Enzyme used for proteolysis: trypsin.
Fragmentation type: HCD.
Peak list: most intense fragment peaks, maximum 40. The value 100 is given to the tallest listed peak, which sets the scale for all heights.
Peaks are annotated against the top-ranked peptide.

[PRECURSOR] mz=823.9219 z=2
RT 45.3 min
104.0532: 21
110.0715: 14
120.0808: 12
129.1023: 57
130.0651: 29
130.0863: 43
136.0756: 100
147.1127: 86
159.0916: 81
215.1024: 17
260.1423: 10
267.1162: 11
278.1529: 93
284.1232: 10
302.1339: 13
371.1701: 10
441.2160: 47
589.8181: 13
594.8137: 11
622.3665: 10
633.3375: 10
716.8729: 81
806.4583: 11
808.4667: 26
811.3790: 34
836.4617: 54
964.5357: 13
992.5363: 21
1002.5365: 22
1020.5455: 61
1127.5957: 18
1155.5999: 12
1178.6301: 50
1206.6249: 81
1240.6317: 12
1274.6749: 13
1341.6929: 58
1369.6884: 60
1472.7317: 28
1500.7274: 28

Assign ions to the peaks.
[(147.1127, "y1 +K"), (278.1529, "y2 +M"), (441.2160, "y3 +Y"), (811.3790, "y6 +PSW"), (1274.6749, "y10"), (716.8729, "y12++ +SA"), (215.1024, "b2 +VD"), (302.1339, "b3 +S"), (836.4617, "b8"), (1020.5455, "b10 +PS"), (1206.6249, "b11 +W"), (1369.6884, "b12 +Y"), (1500.7274, "b13 +M"), (129.1023, "y1-H2O"), (130.0863, "y1-NH3"), (260.1423, "y2-H2O"), (284.1232, "b3-H2O"), (1002.5365, "b10-H2O"), (594.8137, "b11-H2O++"), (808.4667, "a8"), (1178.6301, "a11"), (1341.6929, "a12"), (1472.7317, "a13"), (371.1701, "int PSW"), (104.0532, "imm(M)"), (136.0756, "imm(Y)"), (159.0916, "imm(W)")]

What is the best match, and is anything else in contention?
VDSAPRPIPSWYMK
How sure: 0.99
Next best: none

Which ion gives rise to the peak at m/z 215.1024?
It is b2 at m/z 215.1024: the first 2 residues (VD), charge 1+.